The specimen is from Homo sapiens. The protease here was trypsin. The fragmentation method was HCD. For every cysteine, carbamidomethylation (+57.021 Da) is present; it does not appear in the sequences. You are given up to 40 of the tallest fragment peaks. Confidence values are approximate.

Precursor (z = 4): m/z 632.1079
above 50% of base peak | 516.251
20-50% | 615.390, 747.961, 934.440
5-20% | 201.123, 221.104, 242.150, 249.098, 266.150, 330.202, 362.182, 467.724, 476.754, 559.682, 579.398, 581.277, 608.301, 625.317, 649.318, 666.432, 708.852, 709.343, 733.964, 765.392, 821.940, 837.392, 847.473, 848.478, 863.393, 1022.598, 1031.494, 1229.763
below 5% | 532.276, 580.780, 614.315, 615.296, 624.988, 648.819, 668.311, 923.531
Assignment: RIPVLSPKPAVAPPAPPSSSQLCR (confidence 90%)
Calculated monoisotopic mass: 2524.3948 Da; Share of listed intensity explained: 61%; Source protein: Zinc finger CCCH domain-containing protein 14 (ZC3H14, Q6PJT7); Measured neutral mass: 2524.402 Da
Peaks accounted for: 201.123 [int LS] | 242.150 [int QL] | 266.150 [int APP] | 467.724 [y8²⁺] | 516.251 [y9²⁺] | 579.398 [b5] | 615.390 [b12²⁺] | 648.819 [y12²⁺] | 649.318 [y12²⁺ M+1] | 666.432 [b6] | 747.961 [b15²⁺] | 837.392 [y7] | 923.531 [b19-NH3²⁺] | 934.440 [y8] | 1031.494 [y9] | 1229.763 [b12]